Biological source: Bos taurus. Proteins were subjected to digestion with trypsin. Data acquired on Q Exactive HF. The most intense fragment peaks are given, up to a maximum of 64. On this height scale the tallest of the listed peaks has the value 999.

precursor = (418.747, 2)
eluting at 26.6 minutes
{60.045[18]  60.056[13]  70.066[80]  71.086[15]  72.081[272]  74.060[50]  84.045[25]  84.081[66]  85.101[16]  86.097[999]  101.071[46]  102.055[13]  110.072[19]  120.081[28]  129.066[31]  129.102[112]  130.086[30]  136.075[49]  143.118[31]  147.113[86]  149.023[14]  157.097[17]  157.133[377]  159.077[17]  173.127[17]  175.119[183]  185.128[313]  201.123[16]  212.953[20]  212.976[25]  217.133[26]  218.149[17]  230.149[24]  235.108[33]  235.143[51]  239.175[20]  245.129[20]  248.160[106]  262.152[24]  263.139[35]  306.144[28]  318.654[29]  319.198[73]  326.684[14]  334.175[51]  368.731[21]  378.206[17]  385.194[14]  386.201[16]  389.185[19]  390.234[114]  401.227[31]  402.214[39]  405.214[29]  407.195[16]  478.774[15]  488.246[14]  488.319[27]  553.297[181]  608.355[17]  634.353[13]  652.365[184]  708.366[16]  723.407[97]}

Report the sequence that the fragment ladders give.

Charge 2+ and m/z 418.747 put the neutral mass of the precursor at 835.479 Da.

Beginning at water plus a proton (19.018), read the y ions from the C-terminus:
y1 147.113: +128.095 = K
y2 248.160: +101.047 = T
y3 319.198: +71.038 = A
y4 390.234: +71.036 = A
y5 553.297: +163.063 = Y
y6 652.365: +99.068 = V
y7 723.407: +71.042 = A
From the end of the y ladder to the whole peptide (MH+): 113.08 = L/I

The peptide matched here is LAVYAATK; its mass is calculated as 835.480 Da. These steps cannot tell L from I.

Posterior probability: 99%
Assigned peaks: 86.097 -> imm(L/I) | 157.133 -> a2 | 185.128 -> b2 | 72.081 -> imm(V) | 652.365 -> y6 | 553.297 -> y5 | 390.234 -> y4 | 129.102 -> y1-18 | 248.160 -> y2 | 723.407 -> y7 | 147.113 -> y1 | 319.198 -> y3 | 84.081 -> imm(K-17) | 334.175 -> internal AVY | 235.143 -> internal VY-28 | 74.060 -> imm(T) | 136.075 -> imm(Y) | 263.139 -> internal VY | 235.108 -> internal YA | 130.086 -> y1-17 | 405.214 -> internal AVYA | 306.144 -> internal YAA | 230.149 -> y2-18 | 407.195 -> internal YAAT | 326.684 -> y6^2 | 634.353 -> y6-18